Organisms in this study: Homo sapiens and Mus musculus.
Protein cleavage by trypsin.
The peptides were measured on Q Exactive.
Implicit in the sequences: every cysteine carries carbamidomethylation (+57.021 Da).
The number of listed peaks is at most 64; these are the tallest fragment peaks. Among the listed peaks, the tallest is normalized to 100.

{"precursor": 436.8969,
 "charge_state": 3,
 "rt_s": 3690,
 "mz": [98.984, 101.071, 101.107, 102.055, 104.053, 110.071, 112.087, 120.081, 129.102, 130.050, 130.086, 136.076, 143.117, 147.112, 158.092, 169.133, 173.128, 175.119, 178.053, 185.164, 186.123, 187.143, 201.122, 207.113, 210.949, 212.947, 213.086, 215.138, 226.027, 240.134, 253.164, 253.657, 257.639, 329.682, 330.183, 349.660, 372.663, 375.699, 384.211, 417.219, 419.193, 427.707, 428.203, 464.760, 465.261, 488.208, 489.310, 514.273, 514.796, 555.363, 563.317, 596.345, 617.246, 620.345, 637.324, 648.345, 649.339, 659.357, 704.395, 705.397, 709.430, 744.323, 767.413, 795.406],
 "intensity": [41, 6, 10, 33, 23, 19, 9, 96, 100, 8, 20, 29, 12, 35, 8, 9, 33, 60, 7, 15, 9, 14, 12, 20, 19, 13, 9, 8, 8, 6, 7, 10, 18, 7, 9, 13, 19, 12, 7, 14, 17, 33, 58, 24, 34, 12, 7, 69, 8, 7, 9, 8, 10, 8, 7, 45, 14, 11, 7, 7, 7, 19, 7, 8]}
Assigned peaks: 175.12 (y1), 417.22 (y3), 514.27 (y4), 257.64 (y4++), 186.12 (b3++), 648.35 (b5), 795.41 (b6), 158.09 (y1-NH3), 253.16 (b2-NH3), 620.35 (a5), 767.41 (a6), 101.07 (immonium Q), 112.09 (immonium R-NH3), 120.08 (immonium F), 136.08 (immonium Y)
Candidates:
- IRTYNFPQNR 90%
Modified residues: none; Molecular formula: C58H89N19O16; Monoisotopic mass: 1307.6735 Da; Precursor error: -3.5 ppm; Share of listed intensity explained: 32%; Bonds covered: 5 of 9; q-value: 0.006; Neutral mass: 1307.669 Da; Order taken from the database: I1-T3, Y4-N5, Q8-N9